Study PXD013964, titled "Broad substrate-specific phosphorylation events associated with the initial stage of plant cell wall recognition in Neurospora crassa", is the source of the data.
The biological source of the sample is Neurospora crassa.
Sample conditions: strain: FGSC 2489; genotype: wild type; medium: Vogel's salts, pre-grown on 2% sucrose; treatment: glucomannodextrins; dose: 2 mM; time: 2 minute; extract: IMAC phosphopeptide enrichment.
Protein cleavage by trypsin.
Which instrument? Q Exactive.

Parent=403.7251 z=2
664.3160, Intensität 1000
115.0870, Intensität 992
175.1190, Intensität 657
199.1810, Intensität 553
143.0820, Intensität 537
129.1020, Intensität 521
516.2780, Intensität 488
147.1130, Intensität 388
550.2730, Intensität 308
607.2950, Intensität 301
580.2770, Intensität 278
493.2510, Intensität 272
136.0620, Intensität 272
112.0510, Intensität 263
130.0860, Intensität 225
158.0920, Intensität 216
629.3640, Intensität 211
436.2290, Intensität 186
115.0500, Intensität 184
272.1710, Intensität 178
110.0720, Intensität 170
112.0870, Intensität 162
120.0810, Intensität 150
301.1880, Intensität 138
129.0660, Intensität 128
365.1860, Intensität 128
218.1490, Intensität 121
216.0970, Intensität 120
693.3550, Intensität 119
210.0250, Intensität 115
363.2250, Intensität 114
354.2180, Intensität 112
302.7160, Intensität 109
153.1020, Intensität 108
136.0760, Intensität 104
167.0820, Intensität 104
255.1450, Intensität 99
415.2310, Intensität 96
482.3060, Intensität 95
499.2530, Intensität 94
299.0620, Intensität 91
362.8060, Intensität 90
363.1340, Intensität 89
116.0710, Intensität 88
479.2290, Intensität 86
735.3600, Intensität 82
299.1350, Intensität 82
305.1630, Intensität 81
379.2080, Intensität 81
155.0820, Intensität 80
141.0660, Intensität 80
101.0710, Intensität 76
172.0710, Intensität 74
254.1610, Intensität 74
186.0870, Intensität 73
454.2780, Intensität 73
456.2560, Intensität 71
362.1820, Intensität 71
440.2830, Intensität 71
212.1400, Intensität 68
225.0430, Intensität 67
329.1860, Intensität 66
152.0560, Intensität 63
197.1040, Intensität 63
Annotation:
y1	147.1130
y2	218.1490
y3	365.1860
y4	479.2290
y5	580.2770
y6	693.3550
y1-H2O	129.1020
y1-NH3	130.0860
y3-CH4SO	301.1880
y4-CH4SO	415.2310
y5-CH4SO	516.2780
y6-CH4SO	629.3640
a2	199.1810
Likeliest peptide: ILTNM[+15.9949]AK
Match probability: 99%
Modified residues: oxidation on M5 | Formula: C34H63N9O11S | Calculated monoisotopic mass: 805.4368 Da | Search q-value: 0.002 | From protein: Mitochondrial carrier protein (NCU03561, Q1K4V9) | Location: 256-262 | Species: Neurospora crassa